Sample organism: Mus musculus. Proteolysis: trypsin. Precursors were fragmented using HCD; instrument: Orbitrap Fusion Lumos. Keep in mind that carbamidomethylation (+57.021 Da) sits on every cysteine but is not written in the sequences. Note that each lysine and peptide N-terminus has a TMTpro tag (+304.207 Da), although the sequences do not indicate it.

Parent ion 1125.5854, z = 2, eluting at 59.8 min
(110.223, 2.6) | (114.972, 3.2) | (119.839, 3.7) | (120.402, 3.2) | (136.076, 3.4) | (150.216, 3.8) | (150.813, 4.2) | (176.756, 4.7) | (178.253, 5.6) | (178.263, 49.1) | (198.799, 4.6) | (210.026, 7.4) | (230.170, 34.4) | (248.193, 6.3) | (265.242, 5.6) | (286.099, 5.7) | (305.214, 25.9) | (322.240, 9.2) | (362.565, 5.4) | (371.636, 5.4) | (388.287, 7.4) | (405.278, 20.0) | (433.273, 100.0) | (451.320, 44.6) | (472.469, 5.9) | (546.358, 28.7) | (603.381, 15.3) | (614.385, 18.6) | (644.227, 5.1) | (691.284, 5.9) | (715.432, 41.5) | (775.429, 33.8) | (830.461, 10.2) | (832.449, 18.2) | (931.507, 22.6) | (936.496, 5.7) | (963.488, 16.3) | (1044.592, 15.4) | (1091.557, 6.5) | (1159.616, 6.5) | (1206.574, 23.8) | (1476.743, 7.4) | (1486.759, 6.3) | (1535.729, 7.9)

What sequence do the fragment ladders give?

For the precursor at m/z 1125.5854 in charge state 2+, the neutral mass is 2249.156 Da.

y series, C-terminal end first, starting from the mass of water plus a proton (19.018):
y1 451.320: +432.302 = K(+304.21)
y2 614.385: +163.065 = Y
y3 715.432: +101.047 = T
y4 830.461: +115.029 = D
y5 931.507: +101.046 = T
y6 1044.592: +113.085 = L/I
y7 1159.616: +115.024 = D
Mass difference, last y ion to MH+: 1090.55 = a gap, left open

b series read N-terminus first; origin at a proton (1.007):
b1 433.273: +432.266 = Q with the terminal +304.21
b2 546.358: +113.085 = L/I
b3 603.381: +57.023 = G
b5 775.429: +172.048 = a gap that may be D + G (this step gives no order)
b6 832.449: +57.020 = G
b7 963.488: +131.039 = M
b8 1091.557: +128.069 = Q
b9 1206.574: +115.017 = D
b? 1535.729: +329.155 = a gap, left open
MH+ minus water minus the last b ion: 696.42 = a gap, left open

Reading, N- to C-terminus: QLG[gap 172.048]GMQDLTDTYK (unresolved stretches are given as masses). Leu and Ile weigh the same, so both are written L.

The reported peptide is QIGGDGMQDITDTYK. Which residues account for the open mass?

Gap 172.048 -> GD (172.048)
The whole peptide comes to 2249.149 Da, against 2249.156 measured.

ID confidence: 99%
Marked peaks:
451.320,y1
614.385,y2
715.432,y3
830.461,y4
931.507,y5
1044.592,y6
1159.616,y7
433.273,b1
546.358,b2
603.381,b3
775.429,b5
832.449,b6
963.488,b7
1091.557,b8
1206.574,b9
1535.729,b12
405.278,a1
136.076,imm Y
305.214,intact tag